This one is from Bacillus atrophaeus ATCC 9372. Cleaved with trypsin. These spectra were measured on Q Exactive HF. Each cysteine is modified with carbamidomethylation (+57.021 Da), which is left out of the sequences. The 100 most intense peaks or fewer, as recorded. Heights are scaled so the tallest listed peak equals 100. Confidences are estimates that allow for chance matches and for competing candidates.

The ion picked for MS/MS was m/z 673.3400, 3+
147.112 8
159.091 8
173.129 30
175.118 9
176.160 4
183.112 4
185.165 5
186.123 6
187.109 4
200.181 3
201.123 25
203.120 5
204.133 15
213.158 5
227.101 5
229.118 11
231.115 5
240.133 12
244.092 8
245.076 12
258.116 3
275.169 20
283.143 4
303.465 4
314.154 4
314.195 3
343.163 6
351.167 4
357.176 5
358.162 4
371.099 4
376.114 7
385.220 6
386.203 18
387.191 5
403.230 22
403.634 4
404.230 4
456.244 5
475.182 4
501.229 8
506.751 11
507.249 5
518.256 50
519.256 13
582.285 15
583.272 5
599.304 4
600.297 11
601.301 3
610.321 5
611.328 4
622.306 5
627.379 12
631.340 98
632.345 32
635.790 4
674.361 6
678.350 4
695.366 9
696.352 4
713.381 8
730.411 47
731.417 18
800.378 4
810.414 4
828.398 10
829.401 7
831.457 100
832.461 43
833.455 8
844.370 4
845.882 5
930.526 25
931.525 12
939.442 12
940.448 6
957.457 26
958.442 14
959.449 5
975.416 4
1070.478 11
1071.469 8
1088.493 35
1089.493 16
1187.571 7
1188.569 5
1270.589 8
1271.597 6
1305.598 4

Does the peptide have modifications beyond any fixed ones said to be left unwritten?
No, nothing to report.

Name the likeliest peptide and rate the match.
EKENVIDEMVTVLDQAGK
Chance of being right: 99%

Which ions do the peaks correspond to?
147.112 [y1], 204.133 [y2], 275.169 [y3], 403.230 [y4], 518.256 [y5], 631.340 [y6], 730.411 [y7], 831.457 [y8], 930.526 [y9], 387.191 [b3], 501.229 [b4], 600.297 [b5], 713.381 [b6], 828.398 [b7], 957.457 [b8], 1088.493 [b9], 1187.571 [b10], 186.123 [y2-18], 187.109 [y2-17], 385.220 [y4-18], 386.203 [y4-17], 240.133 [b2-18], 582.285 [b5-18], 583.272 [b5-17], 695.366 [b6-18], 696.352 [b6-17], 939.442 [b8-18], 1070.478 [b9-18], 1270.589 [b11-18], 173.129 [int. VT-28], 183.112 [int. VT-18], 185.165 [int. VI-28], 201.123 [int. VT], 203.120 [int. MV-28], 213.158 [int. VI], 229.118 [int. ID], 231.115 [int. MV], 244.092 [int. EN], 245.076 [int. DE], 343.163 [int. ENV], 357.176 [int. LDQ], 358.162 [int. IDE], 376.114 [int. DEM], 456.244 [int. ENVI], 475.182 [int. DEMV], 404.230 [y4 isotope], 519.256 [y5 isotope], 601.301 [b5 isotope], 632.345 [y6 isotope], 731.417 [y7 isotope], 829.401 [b7 isotope], 832.461 [y8 isotope], 931.525 [y9 isotope], 940.448 [b8-18 isotope], 1089.493 [b9 isotope], 1188.569 [b10 isotope], 1271.597 [b11-18 isotope]

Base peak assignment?
m/z 831.457: y8, the last 8 residues (TVLDQAGK), charge 1+.

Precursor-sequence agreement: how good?
Theoretical m/z 673.3419; mass error -2.8 ppm.